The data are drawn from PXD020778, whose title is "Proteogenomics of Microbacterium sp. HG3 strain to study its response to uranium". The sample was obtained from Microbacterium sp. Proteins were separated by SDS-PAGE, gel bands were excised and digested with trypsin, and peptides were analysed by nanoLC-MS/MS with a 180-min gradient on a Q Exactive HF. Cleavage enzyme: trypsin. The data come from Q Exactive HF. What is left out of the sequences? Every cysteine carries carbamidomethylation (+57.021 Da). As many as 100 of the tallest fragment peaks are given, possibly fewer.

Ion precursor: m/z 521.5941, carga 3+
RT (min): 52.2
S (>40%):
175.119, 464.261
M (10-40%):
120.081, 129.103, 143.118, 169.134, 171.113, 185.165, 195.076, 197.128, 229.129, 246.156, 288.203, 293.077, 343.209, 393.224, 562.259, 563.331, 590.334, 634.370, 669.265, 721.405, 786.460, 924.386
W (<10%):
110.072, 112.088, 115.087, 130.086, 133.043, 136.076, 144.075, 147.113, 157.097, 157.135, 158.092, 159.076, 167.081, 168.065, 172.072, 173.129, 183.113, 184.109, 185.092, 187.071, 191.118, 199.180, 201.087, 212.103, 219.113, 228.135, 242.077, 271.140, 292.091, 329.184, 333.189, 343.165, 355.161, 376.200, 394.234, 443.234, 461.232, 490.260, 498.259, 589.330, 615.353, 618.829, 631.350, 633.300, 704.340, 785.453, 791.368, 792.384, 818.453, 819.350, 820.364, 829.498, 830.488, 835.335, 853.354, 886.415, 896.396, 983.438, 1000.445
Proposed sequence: NPDDRFPSAVAFAR
How sure: 99%
Chemical formula: C69H103N21O21; Error: -2.1 ppm; Intensity explained: 53%; Precursor neutral mass: 1561.760 Da; Residues the ladder does not order: N1-P2, D4-F6
Fragment assignments: 464.26 [y4], 175.12 [y1], 563.33 [y5], 393.22 [y3], 120.08 [imm. F], 634.37 [y6], 721.41 [y7], 143.12 [internal AV-CO], 171.11 [internal AV], 246.16 [y2], 229.13 [y2-NH3], 195.08 [b2-NH3], 818.45 [y8], 158.09 [y1-NH3], 157.10 [internal PS-CO], 185.09 [internal PS], 212.10 [b2], 159.08 [internal SA], 191.12 [internal AF-CO], 112.09 [imm. R-NH3], 219.11 [internal AF], 329.18 [internal SAVA], 167.08 [internal PS-H2O], 618.83 [y11²⁺], 376.20 [y3-NH3], 1000.45 [b9], 184.11 [a2]